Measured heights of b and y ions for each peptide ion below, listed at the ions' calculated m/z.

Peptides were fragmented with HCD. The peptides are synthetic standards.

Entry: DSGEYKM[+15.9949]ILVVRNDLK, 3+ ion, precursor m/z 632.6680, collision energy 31
BEGIN PEAKS
Ion at 147.113, int. 45 (y1)
Ion at 203.066, int. 11 (b2)
Ion at 260.088, int. 3 (b3)
Ion at 260.197, int. 100 (y2)
Ion at 372.722, int. 1 (y6 2+)
Ion at 389.130, int. 13 (b4)
Ion at 414.166, int. 5 (b7 2+)
Ion at 422.256, int. 2 (y7 2+)
Ion at 470.708, int. 1 (b8 2+)
Ion at 478.798, int. 3 (y8 2+)
Ion at 489.267, int. 2 (y4)
Ion at 527.250, int. 1 (b9 2+)
Ion at 535.340, int. 2 (y9 2+)
Ion at 552.194, int. 5 (b5)
Ion at 608.858, int. 7 (y10 2+)
Ion at 645.368, int. 4 (y5)
Ion at 672.905, int. 8 (y11 2+)
Ion at 680.289, int. 3 (b6)
Ion at 704.369, int. 3 (b12 2+)
Ion at 744.436, int. 10 (y6)
Ion at 754.437, int. 15 (y12 2+)
Ion at 761.390, int. 21 (b13 2+)
Ion at 818.904, int. 98 (b14 2+)
Ion at 827.324, int. 8 (b7)
Ion at 843.505, int. 15 (y7)
Ion at 847.469, int. 14 (y14 2+)
Ion at 875.446, int. 7 (b15 2+)
Ion at 940.408, int. 8 (b8)
Ion at 956.589, int. 6 (y8)
Ion at 1053.492, int. 3 (b9)
Ion at 1069.673, int. 2 (y9)
Ion at 1216.708, int. 1 (y10)
END PEAKS

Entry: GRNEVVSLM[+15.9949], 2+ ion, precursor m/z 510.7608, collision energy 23
BEGIN PEAKS
Ion at 166.053, int. 100 (y1)
Ion at 279.137, int. 27 (y2)
Ion at 366.169, int. 43 (y3)
Ion at 371.696, int. 3 (b7 2+)
Ion at 428.238, int. 5 (b8 2+)
Ion at 457.215, int. 3 (b4)
Ion at 465.238, int. 14 (y4)
Ion at 556.284, int. 21 (b5)
Ion at 564.306, int. 1 (y5)
Ion at 655.352, int. 82 (b6)
Ion at 742.384, int. 34 (b7)
Ion at 855.468, int. 91 (b8)
END PEAKS

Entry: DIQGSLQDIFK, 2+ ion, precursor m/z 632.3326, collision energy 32
BEGIN PEAKS
Ion at 147.113, int. 23 (y1)
Ion at 229.118, int. 46 (b2)
Ion at 294.181, int. 46 (y2)
Ion at 357.177, int. 25 (b3)
Ion at 382.221, int. 3 (y6 2+)
Ion at 407.265, int. 19 (y3)
Ion at 414.198, int. 7 (b4)
Ion at 425.737, int. 1 (y7 2+)
Ion at 501.230, int. 14 (b5)
Ion at 518.277, int. 5 (y9 2+)
Ion at 522.292, int. 36 (y4)
Ion at 614.314, int. 9 (b6)
Ion at 650.351, int. 32 (y5)
Ion at 742.373, int. 3 (b7)
Ion at 763.435, int. 19 (y6)
Ion at 850.467, int. 20 (y7)
Ion at 907.488, int. 100 (y8)
Ion at 1035.547, int. 22 (y9)
END PEAKS

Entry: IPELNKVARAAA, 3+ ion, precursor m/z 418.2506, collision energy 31
BEGIN PEAKS
Ion at 211.144, int. 2 (b2)
Ion at 279.672, int. 2 (y6 2+)
Ion at 340.187, int. 11 (b3)
Ion at 343.719, int. 3 (y7 2+)
Ion at 388.230, int. 4 (y4)
Ion at 400.741, int. 5 (y8 2+)
Ion at 457.283, int. 13 (y9 2+)
Ion at 459.267, int. 39 (y5)
Ion at 521.804, int. 18 (y10 2+)
Ion at 558.336, int. 31 (y6)
Ion at 567.314, int. 1 (b5)
Ion at 570.330, int. 100 (y11 2+)
Ion at 686.431, int. 11 (y7)
Ion at 695.409, int. 1 (b6)
Ion at 800.474, int. 16 (y8)
Ion at 913.558, int. 15 (y9)
Ion at 1042.600, int. 3 (y10)
END PEAKS

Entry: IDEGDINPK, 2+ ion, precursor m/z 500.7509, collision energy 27
BEGIN PEAKS
Ion at 147.113, int. 1 (y1)
Ion at 229.118, int. 48 (b2)
Ion at 244.166, int. 17 (y2)
Ion at 358.161, int. 5 (b3)
Ion at 358.208, int. 12 (y3)
Ion at 471.293, int. 16 (y4)
Ion at 530.209, int. 3 (b5)
Ion at 586.320, int. 6 (y5)
Ion at 643.341, int. 38 (y6)
Ion at 772.384, int. 77 (y7)
Ion at 887.411, int. 100 (y8)
END PEAKS

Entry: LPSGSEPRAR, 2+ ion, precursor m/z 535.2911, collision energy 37
BEGIN PEAKS
Ion at 175.119, int. 7 (y1)
Ion at 211.144, int. 5 (b2)
Ion at 246.156, int. 2 (y2)
Ion at 298.176, int. 1 (b3)
Ion at 386.707, int. 3 (y7 2+)
Ion at 430.223, int. 5 (y8 2+)
Ion at 478.749, int. 100 (y9 2+)
Ion at 499.310, int. 15 (y4)
Ion at 571.272, int. 3 (b6)
Ion at 715.385, int. 1 (y6)
Ion at 772.406, int. 5 (y7)
Ion at 859.438, int. 15 (y8)
Ion at 895.463, int. 1 (b9)
Ion at 956.491, int. 5 (y9)
END PEAKS

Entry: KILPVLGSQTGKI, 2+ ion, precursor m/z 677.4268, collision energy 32
BEGIN PEAKS
Ion at 242.186, int. 14 (b2)
Ion at 260.197, int. 8 (y2)
Ion at 317.218, int. 7 (y3)
Ion at 355.270, int. 56 (b3)
Ion at 418.266, int. 8 (y4)
Ion at 452.323, int. 1 (b4)
Ion at 500.295, int. 21 (y10 2+)
Ion at 546.325, int. 4 (y5)
Ion at 551.392, int. 6 (b5)
Ion at 556.837, int. 15 (y11 2+)
Ion at 633.357, int. 6 (y6)
Ion at 664.476, int. 7 (b6)
Ion at 690.378, int. 26 (y7)
Ion at 721.497, int. 2 (b7)
Ion at 803.462, int. 23 (y8)
Ion at 808.529, int. 1 (b8)
Ion at 902.531, int. 8 (y9)
Ion at 936.588, int. 3 (b9)
Ion at 999.583, int. 100 (y10)
Ion at 1037.635, int. 4 (b10)
Ion at 1094.657, int. 7 (b11)
Ion at 1112.667, int. 27 (y11)
Ion at 1225.751, int. 6 (y12)
END PEAKS

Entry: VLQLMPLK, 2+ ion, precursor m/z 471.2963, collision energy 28
BEGIN PEAKS
Ion at 147.113, int. 52 (y1)
Ion at 213.160, int. 42 (b2)
Ion at 260.197, int. 13 (y2)
Ion at 341.218, int. 16 (b3)
Ion at 357.250, int. 62 (y3)
Ion at 421.762, int. 14 (y7 2+)
Ion at 454.302, int. 8 (b4)
Ion at 488.290, int. 25 (y4)
Ion at 601.374, int. 50 (y5)
Ion at 729.433, int. 100 (y6)
Ion at 842.517, int. 28 (y7)
END PEAKS